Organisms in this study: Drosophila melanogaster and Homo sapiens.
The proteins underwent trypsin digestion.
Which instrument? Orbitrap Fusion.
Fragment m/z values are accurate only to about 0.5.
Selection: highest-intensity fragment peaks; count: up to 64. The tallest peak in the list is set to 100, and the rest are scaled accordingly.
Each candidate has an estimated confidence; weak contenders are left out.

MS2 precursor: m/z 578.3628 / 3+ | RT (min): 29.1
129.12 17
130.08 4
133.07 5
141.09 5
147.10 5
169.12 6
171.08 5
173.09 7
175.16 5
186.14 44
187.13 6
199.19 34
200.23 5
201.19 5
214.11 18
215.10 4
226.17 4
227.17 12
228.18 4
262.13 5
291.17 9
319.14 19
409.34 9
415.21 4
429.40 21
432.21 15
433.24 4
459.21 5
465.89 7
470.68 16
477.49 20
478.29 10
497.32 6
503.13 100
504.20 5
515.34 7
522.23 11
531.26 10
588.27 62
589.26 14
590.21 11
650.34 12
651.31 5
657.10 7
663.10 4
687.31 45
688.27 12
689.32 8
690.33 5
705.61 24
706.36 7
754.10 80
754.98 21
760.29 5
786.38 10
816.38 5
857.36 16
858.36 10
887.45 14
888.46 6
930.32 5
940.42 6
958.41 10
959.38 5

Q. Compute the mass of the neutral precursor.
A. Using (m/z − 1.00728) × 3, the mass is 1732.067 Da.

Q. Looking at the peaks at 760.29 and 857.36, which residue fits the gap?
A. Observed 97.07, residue mass 97.05, matched to proline (P).

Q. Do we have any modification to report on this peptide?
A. No reportable modification.

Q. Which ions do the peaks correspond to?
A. 147.10: y1 +K, 291.17: y3 +SG, 590.21: y5 +LW, 689.32: y6 +V, 760.29: y7 +A, 857.36: y8 +P, 429.40: y8^2+, 705.61: y13^2+, 470.68: y13^3+, 754.10: y14^2+ +P, 503.13: y14^3+, 227.17: b2 +LL, 522.23: b5 +PPT, 129.12: y1-H2O, 186.14: y2-H2O, 459.21: y4-H2O, 199.19: a2, 690.33: y6 isotope, 858.36: y8 isotope

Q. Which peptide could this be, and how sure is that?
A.
  LLPPTILKPAVLWSGK (near certain, 99%)

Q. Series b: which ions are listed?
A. b2 and b5.

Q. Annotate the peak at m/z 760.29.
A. m/z 760.29 is identified as y7, representing the last 7 residues (AVLWSGK), charge 1+.

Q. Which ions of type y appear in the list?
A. y1, y3, y5, y6, y7, y8, y13 and y14.

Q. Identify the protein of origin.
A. DNA-directed RNA polymerase I subunit RPA1 (RpI1, P91875, Drosophila melanogaster), residues 647 to 662.